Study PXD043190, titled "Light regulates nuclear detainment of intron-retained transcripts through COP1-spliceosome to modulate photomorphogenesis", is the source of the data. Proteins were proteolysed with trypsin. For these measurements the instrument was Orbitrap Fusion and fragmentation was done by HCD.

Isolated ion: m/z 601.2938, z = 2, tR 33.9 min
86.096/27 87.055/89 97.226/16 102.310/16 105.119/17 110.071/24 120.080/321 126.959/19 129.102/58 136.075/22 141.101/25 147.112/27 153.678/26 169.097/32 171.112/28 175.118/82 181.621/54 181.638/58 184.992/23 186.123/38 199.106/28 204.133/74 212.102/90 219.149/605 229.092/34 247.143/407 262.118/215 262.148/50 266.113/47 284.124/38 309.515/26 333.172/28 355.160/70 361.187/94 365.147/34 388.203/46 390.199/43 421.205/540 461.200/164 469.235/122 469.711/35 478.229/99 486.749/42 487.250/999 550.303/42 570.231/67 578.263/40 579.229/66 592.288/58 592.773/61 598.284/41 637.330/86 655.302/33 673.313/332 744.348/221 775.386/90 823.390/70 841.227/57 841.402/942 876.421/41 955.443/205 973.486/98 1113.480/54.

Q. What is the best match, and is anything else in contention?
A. VFNPAGEPGEGK (confidence 99%)

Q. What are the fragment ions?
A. 87.055 (imm N), 120.080 (imm F), 129.102 (y1-H2O), 141.101 (int(PA-CO)), 147.112 (y1), 169.097 (int(PA)), 186.123 (y2-H2O), 204.133 (y2), 212.102 (int(NP)), 219.149 (a2), 247.143 (b2), 262.118 (int(FN)), 266.113 (int(GEP-H2O)), 284.124 (int(GEP)), 333.172 (y3), 355.160 (int(PAGE)), 361.187 (b3), 390.199 (y4), 421.205 (y9²⁺), 469.235 (y5-H2O), 469.711 (y10-NH3²⁺), 478.229 (y10²⁺), 487.250 (y5), 592.288 (prec-H2O²⁺), 592.773 (prec-NH3²⁺), 598.284 (y6-H2O), 655.302 (y7-H2O), 673.313 (y7), 744.348 (y8), 823.390 (y9-H2O), 841.402 (y9), 955.443 (y10)

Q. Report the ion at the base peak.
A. m/z 487.250 is identified as y5, representing the last 5 residues (PGEGK), charge 1+.